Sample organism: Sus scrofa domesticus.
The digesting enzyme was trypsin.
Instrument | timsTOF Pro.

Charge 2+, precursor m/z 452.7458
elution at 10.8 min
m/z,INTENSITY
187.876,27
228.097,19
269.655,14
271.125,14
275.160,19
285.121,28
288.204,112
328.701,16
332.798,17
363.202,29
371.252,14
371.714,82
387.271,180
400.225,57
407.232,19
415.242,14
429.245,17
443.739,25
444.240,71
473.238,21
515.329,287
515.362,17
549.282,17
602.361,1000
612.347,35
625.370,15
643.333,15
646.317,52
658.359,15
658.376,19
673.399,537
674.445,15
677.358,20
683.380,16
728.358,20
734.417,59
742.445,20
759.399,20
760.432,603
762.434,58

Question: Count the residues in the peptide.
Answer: 9 amino acid residues.

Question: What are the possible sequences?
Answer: {"GSSASQVLR": 0.99}

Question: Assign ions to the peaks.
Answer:
b4-H2O	285.121
y2	288.204
y7-H2O^2	371.714
y3	387.271
p-H2O^2	443.739
y4	515.329
y5	602.361
y6	673.399
y7	760.432